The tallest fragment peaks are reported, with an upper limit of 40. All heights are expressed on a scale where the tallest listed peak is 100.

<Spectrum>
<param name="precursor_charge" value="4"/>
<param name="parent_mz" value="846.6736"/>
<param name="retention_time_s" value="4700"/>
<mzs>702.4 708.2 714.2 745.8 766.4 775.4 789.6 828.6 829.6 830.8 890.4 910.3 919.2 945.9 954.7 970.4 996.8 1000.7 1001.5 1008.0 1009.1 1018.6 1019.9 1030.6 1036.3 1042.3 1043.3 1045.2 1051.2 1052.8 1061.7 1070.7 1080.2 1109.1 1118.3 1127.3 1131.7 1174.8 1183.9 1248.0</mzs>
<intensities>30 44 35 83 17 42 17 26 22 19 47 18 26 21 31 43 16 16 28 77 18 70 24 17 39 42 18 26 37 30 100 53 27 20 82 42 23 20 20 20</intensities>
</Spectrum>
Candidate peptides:
1. IFEQLQADSLKEEGTFAMTLIQDGNQIESK (highly likely, 90%)
Modified residues: none
Monoisotopic mass: 3382.6603 Da
Explained intensity: 36%
Cleavages seen: 10 of 29
Neutral mass: 3382.665 Da
Order not shown by the fragments: I1-F2, E3-E13, G14-F16, G24-K30
Fragment annotation: 775.4: y7; 890.4: y8; 1018.6: y9; 1131.7: y10; 1042.3: y28^3+; 766.4: b13^2+; 919.2: b16^2+; 954.7: b17^2+; 1019.9: b18^2+; 1070.7: b19^2+; 1127.3: b20^2+; 1183.9: b21^2+; 1248.0: b22^2+; 1001.5: y9-NH3; 1174.8: b21-H2O^2+

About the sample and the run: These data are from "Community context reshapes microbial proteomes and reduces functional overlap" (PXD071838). Protease for the digest: trypsin. Spectra were acquired by CID fragmentation. Fragment m/z values are accurate only to about 0.5.